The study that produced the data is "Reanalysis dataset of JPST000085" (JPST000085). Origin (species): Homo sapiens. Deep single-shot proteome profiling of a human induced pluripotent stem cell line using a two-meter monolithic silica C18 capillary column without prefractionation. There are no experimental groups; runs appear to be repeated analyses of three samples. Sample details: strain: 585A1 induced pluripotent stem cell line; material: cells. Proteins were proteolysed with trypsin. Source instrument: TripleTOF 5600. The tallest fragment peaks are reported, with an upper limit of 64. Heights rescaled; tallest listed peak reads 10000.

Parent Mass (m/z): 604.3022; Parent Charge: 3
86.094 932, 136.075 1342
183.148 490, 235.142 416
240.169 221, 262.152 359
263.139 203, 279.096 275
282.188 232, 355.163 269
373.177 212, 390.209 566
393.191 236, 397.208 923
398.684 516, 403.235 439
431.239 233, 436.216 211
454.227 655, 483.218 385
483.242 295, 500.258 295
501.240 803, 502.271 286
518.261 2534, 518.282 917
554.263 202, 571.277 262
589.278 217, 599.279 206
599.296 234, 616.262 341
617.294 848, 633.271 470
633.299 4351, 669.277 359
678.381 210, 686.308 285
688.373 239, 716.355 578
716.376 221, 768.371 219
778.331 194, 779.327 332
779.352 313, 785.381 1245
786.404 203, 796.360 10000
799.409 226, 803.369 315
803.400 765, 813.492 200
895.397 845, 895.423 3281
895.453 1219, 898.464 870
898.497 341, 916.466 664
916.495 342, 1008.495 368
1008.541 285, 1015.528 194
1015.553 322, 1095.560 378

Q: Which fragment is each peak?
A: 262.15 -> y2, 390.21 -> y3, 518.26 -> y4, 633.30 -> y5, 796.36 -> y6, 398.68 -> y6(2+), 895.42 -> y7, 1008.50 -> y8, 1095.56 -> y9, 502.27 -> b5, 617.29 -> b6, 716.36 -> b7, 803.40 -> b8, 916.47 -> b9, 1015.55 -> b10, 373.18 -> y3-NH3, 500.26 -> y4-H2O, 501.24 -> y4-NH3, 616.26 -> y5-NH3, 779.33 -> y6-NH3, 599.28 -> b6-H2O, 785.38 -> b8-H2O, 898.46 -> b9-H2O, 688.37 -> a7, 263.14 -> int(VY), 279.10 -> int(YD), 397.21 -> int(PIAD), 86.09 -> imm L/I, 136.08 -> imm Y

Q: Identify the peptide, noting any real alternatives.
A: YGPIADVSIVYDQQSR
Reliability: 99%

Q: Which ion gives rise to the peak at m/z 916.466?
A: Identity of m/z 916.466: b9 - the first 9 residues (YGPIADVSI), charge 1+.

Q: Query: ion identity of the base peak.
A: Identity of m/z 796.360: y6 - the last 6 residues (YDQQSR), charge 1+.

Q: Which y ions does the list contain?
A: y2, y3, y4, y5, y6, y7, y8 and y9.